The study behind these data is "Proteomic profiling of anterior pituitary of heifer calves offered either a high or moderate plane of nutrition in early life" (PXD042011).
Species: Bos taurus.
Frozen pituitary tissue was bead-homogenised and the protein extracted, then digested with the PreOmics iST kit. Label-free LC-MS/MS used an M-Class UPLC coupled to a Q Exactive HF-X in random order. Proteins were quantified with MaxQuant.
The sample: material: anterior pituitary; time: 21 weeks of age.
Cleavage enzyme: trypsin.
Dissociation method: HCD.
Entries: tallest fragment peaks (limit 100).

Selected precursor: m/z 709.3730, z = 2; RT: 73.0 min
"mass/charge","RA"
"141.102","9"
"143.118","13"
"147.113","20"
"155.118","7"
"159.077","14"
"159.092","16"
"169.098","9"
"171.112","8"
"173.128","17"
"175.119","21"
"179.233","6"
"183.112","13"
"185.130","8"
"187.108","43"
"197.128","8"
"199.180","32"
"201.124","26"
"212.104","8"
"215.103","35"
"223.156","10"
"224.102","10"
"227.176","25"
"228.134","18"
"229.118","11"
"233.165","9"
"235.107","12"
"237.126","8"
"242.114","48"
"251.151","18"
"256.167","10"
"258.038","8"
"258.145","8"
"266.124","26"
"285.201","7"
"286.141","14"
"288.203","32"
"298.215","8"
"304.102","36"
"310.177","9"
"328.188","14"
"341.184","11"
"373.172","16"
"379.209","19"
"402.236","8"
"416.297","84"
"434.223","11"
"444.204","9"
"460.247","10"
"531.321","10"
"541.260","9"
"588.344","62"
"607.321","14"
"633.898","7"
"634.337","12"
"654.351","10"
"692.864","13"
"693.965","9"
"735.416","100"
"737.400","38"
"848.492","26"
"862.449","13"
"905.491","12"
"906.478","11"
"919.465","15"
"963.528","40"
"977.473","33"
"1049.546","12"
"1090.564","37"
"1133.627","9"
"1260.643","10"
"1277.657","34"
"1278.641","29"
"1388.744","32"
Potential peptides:
1. DVILDDLSITGEK	very strong
Mods: none; Precursor error: -2.4 ppm; Explained intensity: 17%; Protein match: Dysferlin (DYSF, A6QQP7); Species: Bos taurus; Measured neutral mass: 1416.731 Da; Residues whose order the peaks leave open: D1-V2, D6-L7, S8-I9, T10-E12
Peak assignments:
147.113 y1
187.108 a2
215.103 b2
258.145 y2-H2O
310.177 b3-H2O
328.188 b3
434.223 y4
634.337 y6
862.449 y8
977.473 y9
1090.564 y10